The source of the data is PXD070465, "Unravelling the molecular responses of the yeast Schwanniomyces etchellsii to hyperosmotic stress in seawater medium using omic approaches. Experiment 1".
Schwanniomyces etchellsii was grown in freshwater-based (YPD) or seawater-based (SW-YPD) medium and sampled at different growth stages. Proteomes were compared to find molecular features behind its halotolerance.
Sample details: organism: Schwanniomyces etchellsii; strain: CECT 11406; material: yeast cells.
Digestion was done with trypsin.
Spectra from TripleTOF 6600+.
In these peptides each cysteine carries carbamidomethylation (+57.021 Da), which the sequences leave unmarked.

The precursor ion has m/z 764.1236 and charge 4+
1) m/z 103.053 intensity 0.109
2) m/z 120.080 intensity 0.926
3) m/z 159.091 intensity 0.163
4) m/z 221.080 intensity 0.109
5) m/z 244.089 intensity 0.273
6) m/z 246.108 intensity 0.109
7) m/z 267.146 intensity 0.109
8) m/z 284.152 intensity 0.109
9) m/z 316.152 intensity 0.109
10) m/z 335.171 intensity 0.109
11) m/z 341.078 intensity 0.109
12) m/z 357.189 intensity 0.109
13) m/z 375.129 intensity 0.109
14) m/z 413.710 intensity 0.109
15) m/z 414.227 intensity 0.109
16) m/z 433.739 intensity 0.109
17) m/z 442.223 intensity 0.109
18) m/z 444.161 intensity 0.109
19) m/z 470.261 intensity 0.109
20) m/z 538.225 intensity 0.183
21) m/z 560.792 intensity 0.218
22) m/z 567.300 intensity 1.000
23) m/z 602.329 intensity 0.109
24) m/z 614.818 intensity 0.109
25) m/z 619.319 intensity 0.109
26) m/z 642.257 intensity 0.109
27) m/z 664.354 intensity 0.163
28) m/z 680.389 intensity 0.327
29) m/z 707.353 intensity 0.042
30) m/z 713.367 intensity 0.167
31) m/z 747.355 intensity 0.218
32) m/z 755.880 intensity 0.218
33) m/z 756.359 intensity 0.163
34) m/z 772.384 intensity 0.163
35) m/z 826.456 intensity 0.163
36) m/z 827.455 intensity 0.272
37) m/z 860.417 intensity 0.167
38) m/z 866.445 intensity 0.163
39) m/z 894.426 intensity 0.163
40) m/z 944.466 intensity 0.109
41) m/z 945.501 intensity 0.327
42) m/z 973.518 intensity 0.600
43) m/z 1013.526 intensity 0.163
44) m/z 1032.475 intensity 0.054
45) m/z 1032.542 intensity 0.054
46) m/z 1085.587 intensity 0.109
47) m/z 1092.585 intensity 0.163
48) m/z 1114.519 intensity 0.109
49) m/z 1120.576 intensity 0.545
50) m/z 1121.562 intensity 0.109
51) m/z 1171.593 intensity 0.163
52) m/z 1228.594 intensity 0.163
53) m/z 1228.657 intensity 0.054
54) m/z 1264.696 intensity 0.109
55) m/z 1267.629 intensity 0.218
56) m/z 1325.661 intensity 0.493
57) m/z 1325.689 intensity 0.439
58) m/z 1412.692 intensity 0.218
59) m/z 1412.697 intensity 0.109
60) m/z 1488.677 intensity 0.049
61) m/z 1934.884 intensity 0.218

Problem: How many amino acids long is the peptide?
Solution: Residues: 26.

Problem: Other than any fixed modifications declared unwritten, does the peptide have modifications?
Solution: Negative.

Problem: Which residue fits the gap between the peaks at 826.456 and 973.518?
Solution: gap=147.062; residue=phenylalanine (F); residue mass=147.068

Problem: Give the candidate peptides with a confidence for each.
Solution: IGREQELFFFNEMSPGSAFWLPHGTR
How sure: 0.99
Other contenders: none

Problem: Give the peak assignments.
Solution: 120.080 = imm F, 159.091 = imm W, 284.152 = y5(2+), 357.189 = b6(2+), 433.739 = y7(2+), 560.792 = b9(2+), 567.300 = y5, 614.818 = y11(2+), 680.389 = y6, 713.367 = b6, 747.355 = b12-NH3(2+), 755.880 = b12(2+), 772.384 = y14(2+), 826.456 = b7, 973.518 = b8, 1013.526 = y8, 1032.475 = y18-NH3(2+), 1092.585 = a9, 1114.519 = y19(2+), 1120.576 = b9, 1171.593 = y10, 1267.629 = b10, 1325.689 = y12, 1412.697 = y13